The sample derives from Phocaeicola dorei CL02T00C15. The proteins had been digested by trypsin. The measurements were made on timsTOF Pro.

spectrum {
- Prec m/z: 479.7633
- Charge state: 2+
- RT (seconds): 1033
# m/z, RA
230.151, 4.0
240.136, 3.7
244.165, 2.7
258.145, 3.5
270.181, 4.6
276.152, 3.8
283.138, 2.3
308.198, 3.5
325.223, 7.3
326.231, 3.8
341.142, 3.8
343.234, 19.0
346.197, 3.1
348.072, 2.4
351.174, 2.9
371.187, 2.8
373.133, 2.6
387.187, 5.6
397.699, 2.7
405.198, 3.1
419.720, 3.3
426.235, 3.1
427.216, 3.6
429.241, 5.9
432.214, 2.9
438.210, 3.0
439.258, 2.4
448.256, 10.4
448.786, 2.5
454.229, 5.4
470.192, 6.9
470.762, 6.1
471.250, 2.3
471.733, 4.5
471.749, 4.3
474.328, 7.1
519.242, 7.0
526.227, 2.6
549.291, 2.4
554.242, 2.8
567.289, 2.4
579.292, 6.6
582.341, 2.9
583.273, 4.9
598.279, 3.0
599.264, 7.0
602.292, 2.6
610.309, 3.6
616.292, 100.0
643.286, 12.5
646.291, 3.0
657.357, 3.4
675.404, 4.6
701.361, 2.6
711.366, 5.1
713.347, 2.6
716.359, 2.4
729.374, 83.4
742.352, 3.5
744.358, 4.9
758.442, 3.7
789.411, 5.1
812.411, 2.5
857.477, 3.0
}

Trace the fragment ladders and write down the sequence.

From precursor m/z 479.7633 and charge 2+, the neutral mass comes to 957.512 Da.

Start at 19.018 (water plus a proton) and follow the y series from the C-terminus:
y2 276.152: +257.134 = a mass that would fit A + W, or E + K, or R + T
y3 405.198: +129.046 = E
y4 519.242: +114.044 = N
y5 616.292: +97.050 = P
y6 729.374: +113.082 = L/I
y7 857.477: +128.103 = K
The gap from the last y ion to the whole peptide (MH+) is 101.04, which corresponds to T

b ladder, read from the N-terminal end, beginning with a proton (1.007):
b2 230.151: +229.144 = a mass that would fit K + T
b3 343.234: +113.083 = L/I
b(n) 812.411: +469.177 = an unresolved gap
The gap from the last b ion to the whole peptide (MH+, less water) is 128.10, which corresponds to K

From b 812.411, y 276.152 and the neutral mass: 129.04 = E

Record: peptide TKLPNEEK, matched; mass 957.513 Da, calculated. Caveat: nothing in these steps tells L from I.

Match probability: 99%
Peak assignments:
230.151 b2
258.145 y2-H2O
276.152 y2
325.223 b3-H2O
343.234 b3
373.133 int. NEE
387.187 y3-H2O
397.699 b7-H2O^2
405.198 y3
429.241 y7^2
454.229 int. LPNE
470.762 parent-H2O^2
471.250 parent-NH3^2
519.242 y4
598.279 y5-H2O
599.264 y5-NH3
616.292 y5
711.366 y6-H2O
729.374 y6
812.411 b7
857.477 y7